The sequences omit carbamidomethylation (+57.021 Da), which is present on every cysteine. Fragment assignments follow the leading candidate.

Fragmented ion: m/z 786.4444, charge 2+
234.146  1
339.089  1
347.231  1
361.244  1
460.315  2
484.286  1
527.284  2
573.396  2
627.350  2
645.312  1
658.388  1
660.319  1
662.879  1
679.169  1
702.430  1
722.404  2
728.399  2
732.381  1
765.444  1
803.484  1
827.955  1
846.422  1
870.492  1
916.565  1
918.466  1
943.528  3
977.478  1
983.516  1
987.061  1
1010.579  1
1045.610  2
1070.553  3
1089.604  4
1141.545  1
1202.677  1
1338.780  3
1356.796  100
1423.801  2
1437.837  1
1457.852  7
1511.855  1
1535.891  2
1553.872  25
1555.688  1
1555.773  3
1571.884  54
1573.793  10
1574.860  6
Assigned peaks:
  234.146 y2
  347.231 y3
  460.315 y4
  573.396 y5
  702.430 y6
  803.484 y7
  916.565 y8
  1045.610 y9
  1356.796 y11
  1457.852 y12
  527.284 b4
  1338.780 y11-H2O
  1571.884 p
Suggested sequence: NTPK(+86.04)ELTELLLSK
How sure: fairly confident
Other candidates: none in contention
Formula: C70H122N16O24
Mass error: -4.8 ppm
Protein match: Sterile alpha motif domain-containing protein 9-like (Samd9l, Q69Z37)
Position in protein: 1255-1267
Organism: Mus musculus
Neutral mass: 1570.874 Da
Order not shown by the fragments: P3-K4, S12-K13

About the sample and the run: The analysed material came from Mus musculus. Experimental condition: material: kidney. The sample was digested using trypsin. Spectra from timsTOF Pro. The peak lists were processed by MaxQuant, which moves fragments of known charge to their 1+ m/z.